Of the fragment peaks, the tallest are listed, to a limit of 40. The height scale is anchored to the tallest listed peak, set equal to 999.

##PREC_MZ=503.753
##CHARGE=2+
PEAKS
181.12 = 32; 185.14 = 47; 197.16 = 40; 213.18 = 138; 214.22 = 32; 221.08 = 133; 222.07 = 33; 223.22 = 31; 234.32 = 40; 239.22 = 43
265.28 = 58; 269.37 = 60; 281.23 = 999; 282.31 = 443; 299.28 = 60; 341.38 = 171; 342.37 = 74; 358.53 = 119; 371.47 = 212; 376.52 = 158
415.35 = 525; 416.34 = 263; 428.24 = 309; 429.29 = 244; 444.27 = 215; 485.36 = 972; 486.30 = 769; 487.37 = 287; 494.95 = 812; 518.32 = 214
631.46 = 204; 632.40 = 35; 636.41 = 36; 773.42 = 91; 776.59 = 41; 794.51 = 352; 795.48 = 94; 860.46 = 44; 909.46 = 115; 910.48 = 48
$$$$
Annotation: 234.32 = y2 +SK | 371.47 = y3 +H | 518.32 = y4 +F | 631.46 = y5 +L | 794.51 = y6 +Y | 909.46 = y7 +D | 213.18 = b2 +PD | 636.41 = b5 +YLF | 773.42 = b6 +H | 860.46 = b7 +S | 776.59 = y6-H2O | 185.14 = a2 | 494.95 = p-H2O++ | 632.40 = y5 13C | 795.48 = y6 13C | 910.48 = y7 13C
Match: PDYLFHSK (confident, 99%)
PTMs: none
Molecular formula: C48H67N11O13
Calculated monoisotopic mass: 1005.4920 Da
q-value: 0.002
Species: Synechocystis sp.
Measured neutral mass: 1005.491 Da
Peptide ends: one end was not made by the enzyme
Stretches of unproven order: none

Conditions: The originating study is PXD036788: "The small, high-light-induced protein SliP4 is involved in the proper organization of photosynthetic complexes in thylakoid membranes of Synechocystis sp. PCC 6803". The sample was sourced from Synechocystis sp. PCC 6803. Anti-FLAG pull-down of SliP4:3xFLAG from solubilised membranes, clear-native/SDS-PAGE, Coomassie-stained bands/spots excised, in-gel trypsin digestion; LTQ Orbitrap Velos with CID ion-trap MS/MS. The protease here was trypsin. The peptides were measured on LTQ Orbitrap Velos. The fragment scans are low resolution (about ±0.5 m/z).